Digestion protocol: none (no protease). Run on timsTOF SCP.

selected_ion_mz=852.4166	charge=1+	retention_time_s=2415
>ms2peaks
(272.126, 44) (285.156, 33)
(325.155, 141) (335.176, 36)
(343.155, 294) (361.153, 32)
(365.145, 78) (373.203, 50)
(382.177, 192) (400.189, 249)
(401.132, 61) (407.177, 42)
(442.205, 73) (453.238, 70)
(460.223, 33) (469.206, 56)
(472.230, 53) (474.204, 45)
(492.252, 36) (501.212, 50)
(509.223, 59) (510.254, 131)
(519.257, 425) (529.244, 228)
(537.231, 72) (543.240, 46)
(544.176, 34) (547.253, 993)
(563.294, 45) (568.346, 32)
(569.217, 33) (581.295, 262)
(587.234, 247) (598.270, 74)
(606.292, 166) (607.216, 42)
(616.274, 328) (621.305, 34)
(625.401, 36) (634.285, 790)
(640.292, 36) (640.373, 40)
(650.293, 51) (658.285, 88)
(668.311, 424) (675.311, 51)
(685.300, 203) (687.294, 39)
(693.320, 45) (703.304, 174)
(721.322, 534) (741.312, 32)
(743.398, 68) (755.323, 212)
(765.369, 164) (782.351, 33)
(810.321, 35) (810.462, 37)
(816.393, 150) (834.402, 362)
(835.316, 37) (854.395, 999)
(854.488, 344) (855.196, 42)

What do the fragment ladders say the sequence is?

The precursor m/z of 852.4166 at charge 1+ translates to a neutral mass of 851.409 Da.

The y series goes from the C-terminus, and its starting value is water plus a proton (19.018):
y 453.238: +434.220 = a gap, not read here
y 510.254: +57.016 = G
y 581.295: +71.041 = A
y 668.311: +87.016 = S
y 765.369: +97.058 = P
The whole peptide (MH+) lies 87.05 above the last y ion, matching S

Start at 1.007 (a proton) and follow the b series from the N-terminus:
b 272.126: +271.119 = possibly D + R (order not shown)
b 343.155: +71.029 = A
b 400.189: +57.034 = G
b 547.253: +147.064 = F
b 634.285: +87.032 = S
b 721.322: +87.037 = S
Remaining mass between the last b ion and MH+ - H2O: 113.08 = L/I

matched_peptide = SPSAGFSSL; calculated_mass = 851.402 Da. The masses do not tell L from I, so that choice is not read from the ladders.

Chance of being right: 0.99
Matched peaks: b3 272.126, b4-H2O 325.155, b4 343.155, b5-H2O 382.177, b5 400.189, y4 453.238, int PSAGF 460.223, y5-H2O 492.252, y5 510.254, a6 519.257, b6-H2O 529.244, b6 547.253, y6-H2O 563.294, y6 581.295, a7 606.292, b7-H2O 616.274, b7 634.285, y7-H2O 650.293, y7 668.311, a8 693.320, b8-H2O 703.304, b8 721.322, y8 765.369, precursor-H2O 834.402